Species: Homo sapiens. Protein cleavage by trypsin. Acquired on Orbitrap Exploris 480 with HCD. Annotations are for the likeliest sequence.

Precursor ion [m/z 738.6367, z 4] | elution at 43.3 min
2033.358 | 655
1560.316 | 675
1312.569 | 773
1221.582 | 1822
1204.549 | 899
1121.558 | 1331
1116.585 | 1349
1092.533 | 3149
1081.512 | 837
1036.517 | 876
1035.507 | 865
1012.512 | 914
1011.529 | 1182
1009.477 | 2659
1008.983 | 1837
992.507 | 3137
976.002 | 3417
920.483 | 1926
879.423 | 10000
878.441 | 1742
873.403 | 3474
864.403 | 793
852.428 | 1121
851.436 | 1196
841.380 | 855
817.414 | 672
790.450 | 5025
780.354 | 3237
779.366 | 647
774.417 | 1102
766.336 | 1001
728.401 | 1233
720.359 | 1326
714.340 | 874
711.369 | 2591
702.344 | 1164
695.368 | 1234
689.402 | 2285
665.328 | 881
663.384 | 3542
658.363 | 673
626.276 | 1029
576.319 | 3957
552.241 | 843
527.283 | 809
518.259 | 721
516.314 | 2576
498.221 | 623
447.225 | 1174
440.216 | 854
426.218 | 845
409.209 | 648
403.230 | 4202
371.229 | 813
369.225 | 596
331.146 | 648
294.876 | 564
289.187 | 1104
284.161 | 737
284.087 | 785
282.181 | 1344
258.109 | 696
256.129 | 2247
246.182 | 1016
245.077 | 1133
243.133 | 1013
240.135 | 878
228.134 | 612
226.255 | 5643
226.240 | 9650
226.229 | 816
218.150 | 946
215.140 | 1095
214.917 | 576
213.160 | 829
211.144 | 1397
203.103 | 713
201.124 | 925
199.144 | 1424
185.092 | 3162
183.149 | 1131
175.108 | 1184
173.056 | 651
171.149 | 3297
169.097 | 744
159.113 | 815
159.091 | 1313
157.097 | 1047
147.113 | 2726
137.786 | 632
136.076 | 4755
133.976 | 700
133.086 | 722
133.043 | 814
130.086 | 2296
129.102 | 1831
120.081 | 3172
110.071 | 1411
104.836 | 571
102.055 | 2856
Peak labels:
y1 +K	147.113
y2 +A	218.150
y3 +A	289.187
y4 +N	403.230
y5 +I	516.314
y6 +F	663.384
y8 +EQ	920.483
y9 +N[Deamidated]	1035.507
y9^2+	518.259
y10 +G	1092.533
y11 +E	1221.582
y1-18	129.102
y1-17	130.086
y2-17	201.124
y7-17	774.417
y11-17	1204.549
imm E	102.055
imm H	110.071
imm F	120.081
y9 isotope	1036.517
Likeliest peptide: SRIQVRLGEHNIDVLEGN[Deamidated]EQFINAAK
Confidence: fairly high
Calculated mass: 2950.5261 Da | Precursor error: -2.8 ppm | Intensity explained: 23% | Bond coverage: 10 of 25 | Source protein: Trypsin (P00761) | Location: 52-77 | Species: Sus scrofa | Measured neutral mass: 2950.518 Da | Order not shown by the fragments: S1-L15, E19-Q20